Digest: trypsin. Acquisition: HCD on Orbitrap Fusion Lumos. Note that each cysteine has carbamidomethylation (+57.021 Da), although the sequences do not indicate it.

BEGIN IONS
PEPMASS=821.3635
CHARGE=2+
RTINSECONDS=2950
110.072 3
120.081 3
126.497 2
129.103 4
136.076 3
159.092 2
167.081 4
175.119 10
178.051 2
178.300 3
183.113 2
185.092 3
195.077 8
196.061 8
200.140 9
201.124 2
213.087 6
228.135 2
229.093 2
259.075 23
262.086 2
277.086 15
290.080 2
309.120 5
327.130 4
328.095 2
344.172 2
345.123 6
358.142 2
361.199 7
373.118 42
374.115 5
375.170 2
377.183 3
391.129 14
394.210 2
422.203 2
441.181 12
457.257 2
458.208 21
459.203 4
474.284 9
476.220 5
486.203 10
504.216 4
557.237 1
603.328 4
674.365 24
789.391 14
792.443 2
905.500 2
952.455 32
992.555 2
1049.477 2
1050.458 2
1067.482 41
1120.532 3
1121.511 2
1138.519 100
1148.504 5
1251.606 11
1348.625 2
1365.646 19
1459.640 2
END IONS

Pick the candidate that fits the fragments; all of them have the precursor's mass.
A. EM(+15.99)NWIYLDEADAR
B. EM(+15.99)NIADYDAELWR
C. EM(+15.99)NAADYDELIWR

B, i.e. EM(+15.99)NIADYDAELWR.

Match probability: 0.99
Annotated peaks:
136.076 Y immonium
159.092 W immonium
175.119 y1
200.140 int NI-CO
213.087 b2-CH4SO
228.135 int NI
259.075 b2-H2O
262.086 int M(+15.99)N
277.086 b2
327.130 b3-CH4SO
344.172 y2-NH3
361.199 y2
373.118 b3-H2O
375.170 int M(+15.99)NI
391.129 b3
457.257 y3-NH3
474.284 y3
476.220 a4
486.203 b4-H2O
504.216 b4
557.237 b5-H2O
603.328 y4
674.365 y5
789.391 y6
952.455 y7
1049.477 y8-H2O
1050.458 y8-NH3
1067.482 y8
1138.519 y9
1251.606 y10
1348.625 y11-NH3
1365.646 y11